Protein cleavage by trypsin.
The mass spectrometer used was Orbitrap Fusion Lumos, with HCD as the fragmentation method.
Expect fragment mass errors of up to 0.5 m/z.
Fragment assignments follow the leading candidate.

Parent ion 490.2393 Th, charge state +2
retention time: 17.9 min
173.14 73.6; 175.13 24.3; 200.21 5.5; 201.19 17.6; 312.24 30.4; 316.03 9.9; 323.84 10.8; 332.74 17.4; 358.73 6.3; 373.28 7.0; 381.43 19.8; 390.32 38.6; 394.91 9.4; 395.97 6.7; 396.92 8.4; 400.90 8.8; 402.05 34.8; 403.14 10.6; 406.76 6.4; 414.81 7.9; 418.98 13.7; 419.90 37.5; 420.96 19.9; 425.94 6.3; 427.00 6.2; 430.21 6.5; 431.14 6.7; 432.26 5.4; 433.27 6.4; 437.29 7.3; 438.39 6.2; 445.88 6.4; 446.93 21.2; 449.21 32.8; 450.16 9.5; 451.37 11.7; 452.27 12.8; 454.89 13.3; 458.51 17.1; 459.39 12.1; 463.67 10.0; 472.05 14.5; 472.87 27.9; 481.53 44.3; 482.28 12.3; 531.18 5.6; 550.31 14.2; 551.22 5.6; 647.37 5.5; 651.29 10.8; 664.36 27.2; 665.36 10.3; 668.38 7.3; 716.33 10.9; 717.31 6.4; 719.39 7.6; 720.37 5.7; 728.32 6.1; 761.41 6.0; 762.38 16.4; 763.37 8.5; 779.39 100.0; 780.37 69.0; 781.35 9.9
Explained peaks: a(2) (173.14), y(1) (175.13), b(2) (201.19), y(2) (312.24), b(3) (316.03), y(5)(2+) (332.74), y(6)(2+) (390.32), b(4) (430.21), y(7)(2+) (446.93), y(3) (449.21), y(3) M+1 (450.16), precursor-18(2+) (481.53), b(5) (531.18), y(4) (550.31), y(4) M+1 (551.22), y(5)-17 (647.37), b(6)-17 (651.29), y(5) (664.36), y(5) M+1 (665.36), b(6) (668.38), y(6)-18 (761.41), y(6)-17 (762.38), y(6)-17 M+1 (763.37), y(6) (779.39)
Ranked matches:
1. SLDNTHHR	near certain
PTMs: none; Formula: C39H62N16O14; Theoretical neutral mass: 978.4631 Da; Error: +0.9 ppm; Matched intensity: 52%; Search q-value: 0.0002; Neutral mass: 978.464 Da